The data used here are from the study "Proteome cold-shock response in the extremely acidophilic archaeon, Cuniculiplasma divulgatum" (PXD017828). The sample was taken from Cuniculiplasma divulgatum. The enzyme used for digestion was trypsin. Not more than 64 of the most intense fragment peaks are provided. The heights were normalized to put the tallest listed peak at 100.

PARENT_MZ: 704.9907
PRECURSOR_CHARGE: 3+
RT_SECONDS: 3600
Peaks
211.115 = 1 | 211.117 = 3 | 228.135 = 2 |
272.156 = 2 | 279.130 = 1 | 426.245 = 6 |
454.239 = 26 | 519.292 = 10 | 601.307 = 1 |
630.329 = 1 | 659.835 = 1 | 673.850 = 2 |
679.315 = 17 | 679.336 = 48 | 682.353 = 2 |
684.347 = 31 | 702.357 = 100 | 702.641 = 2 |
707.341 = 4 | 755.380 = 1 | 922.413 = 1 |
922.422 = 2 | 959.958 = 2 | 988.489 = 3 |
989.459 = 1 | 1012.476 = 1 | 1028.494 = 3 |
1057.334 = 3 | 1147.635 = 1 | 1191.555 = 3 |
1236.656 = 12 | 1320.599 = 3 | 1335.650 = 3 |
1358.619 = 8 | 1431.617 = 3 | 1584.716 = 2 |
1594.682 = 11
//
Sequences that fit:
#1 SAIAGETYEYSQMYPGFAK | probable, 90%
Precursor error: -0.3 ppm
Matched intensity: 12%
Bonds covered: 7 of 18
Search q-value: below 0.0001
Protein match: Rubrerythrin (CPM_0888, A0A1N5UCG9)
Protein positions: 84-102
Protein's organism: Cuniculiplasma divulgatum
Neutral mass: 2111.950 Da
Peak annotations: 272.156 = b3 | 519.292 = y5 | 682.353 = y6 | 922.413 = b9 | 1028.494 = y9 | 1191.555 = y10 | 1320.599 = y11 | 1431.617 = b13 | 1584.716 = y13 | 1594.682 = b14